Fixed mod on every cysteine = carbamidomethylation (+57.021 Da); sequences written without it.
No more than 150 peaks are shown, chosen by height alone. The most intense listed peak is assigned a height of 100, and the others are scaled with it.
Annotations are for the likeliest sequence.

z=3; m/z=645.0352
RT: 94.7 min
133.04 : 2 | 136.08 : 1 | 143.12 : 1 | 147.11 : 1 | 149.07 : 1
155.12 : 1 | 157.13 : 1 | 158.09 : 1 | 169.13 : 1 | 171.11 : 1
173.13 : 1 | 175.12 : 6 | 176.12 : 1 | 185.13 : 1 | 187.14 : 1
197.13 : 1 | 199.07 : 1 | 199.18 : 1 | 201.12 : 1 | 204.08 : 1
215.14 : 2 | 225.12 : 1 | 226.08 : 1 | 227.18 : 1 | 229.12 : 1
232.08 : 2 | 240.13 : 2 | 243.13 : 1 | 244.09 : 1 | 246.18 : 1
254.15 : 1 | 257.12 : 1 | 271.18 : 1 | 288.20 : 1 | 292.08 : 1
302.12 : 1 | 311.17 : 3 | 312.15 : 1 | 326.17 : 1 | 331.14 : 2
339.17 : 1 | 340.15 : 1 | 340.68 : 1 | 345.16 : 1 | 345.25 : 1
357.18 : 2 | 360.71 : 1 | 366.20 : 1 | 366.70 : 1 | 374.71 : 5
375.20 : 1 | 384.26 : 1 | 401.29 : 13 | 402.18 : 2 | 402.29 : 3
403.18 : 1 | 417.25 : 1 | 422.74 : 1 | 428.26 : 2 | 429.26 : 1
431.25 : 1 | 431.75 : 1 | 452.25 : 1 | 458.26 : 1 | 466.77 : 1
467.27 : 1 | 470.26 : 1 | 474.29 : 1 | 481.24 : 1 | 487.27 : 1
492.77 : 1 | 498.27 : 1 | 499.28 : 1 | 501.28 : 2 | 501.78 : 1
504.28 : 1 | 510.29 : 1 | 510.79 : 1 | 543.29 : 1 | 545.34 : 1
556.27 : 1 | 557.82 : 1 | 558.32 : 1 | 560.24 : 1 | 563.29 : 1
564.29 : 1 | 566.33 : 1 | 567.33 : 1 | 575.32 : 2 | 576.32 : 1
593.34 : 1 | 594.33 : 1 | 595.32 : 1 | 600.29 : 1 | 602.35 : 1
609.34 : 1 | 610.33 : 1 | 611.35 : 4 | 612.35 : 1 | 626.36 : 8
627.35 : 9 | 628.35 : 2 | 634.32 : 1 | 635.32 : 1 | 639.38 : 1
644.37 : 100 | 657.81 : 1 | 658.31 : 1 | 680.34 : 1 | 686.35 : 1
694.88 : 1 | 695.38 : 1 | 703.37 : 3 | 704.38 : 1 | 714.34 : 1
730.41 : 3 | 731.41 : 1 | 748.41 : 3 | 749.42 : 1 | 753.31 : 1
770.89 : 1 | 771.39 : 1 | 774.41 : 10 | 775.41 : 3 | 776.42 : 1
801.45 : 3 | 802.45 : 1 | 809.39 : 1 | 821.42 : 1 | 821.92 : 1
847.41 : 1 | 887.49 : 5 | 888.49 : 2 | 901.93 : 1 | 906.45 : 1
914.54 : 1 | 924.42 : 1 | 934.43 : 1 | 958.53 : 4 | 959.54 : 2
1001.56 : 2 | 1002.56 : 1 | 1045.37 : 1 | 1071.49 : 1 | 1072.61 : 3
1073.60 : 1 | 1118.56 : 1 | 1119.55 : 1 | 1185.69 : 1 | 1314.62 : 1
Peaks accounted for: y1 = 147.11, b1 = 155.12, y3^2+ = 173.13, y2 = 246.18, int AGQ = 257.12, y3 = 345.25, b7-NH3^2+ = 366.20, b7-NH3^2+ iso1 = 366.70, b7^2+ = 374.71, b8-NH3^2+ = 422.74, b8^2+ = 431.25, b8^2+ iso1 = 431.75, b9-NH3^2+ = 458.26, b9^2+ = 466.77, b9^2+ iso1 = 467.27, y4 = 474.29, b5-NH3 = 481.24, y10-NH3^2+ = 492.77, b5 = 498.27, y10^2+ = 501.28, y10^2+ iso1 = 501.78, b10^2+ = 510.29, b10^2+ iso1 = 510.79, b11-H2O^2+ = 557.82, b11-H2O^2+ iso1 = 558.32, y12^2+ = 593.34, b6-NH3 = 594.33, b12^2+ = 602.35, b6 = 611.35, b6 iso1 = 612.35, b14^2+ = 694.88, b14^2+ iso1 = 695.38, y7 = 730.41, y7 iso1 = 731.41, b7 = 748.41, b7 iso1 = 749.42, y8 = 801.45, y8 iso1 = 802.45, y9 = 914.54, y10 = 1001.56, y10 iso1 = 1002.56, y11 = 1072.61, y12 = 1185.69
Sequences that fit:
  (+26)-KGNTALHIASLAGQAEVVK [medium, 80%]

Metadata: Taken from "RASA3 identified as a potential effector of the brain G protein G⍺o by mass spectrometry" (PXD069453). Organism: Mus musculus. The sample: material: whole brain lysate immunoprecipitate; treatment: anti-Gαo IP, GDP; dose: 100 µM nucleotide; extract: gel plug in-gel tryptic digest. Proteins were cut into peptides with trypsin. What were the spectra measured on? Q Exactive Plus.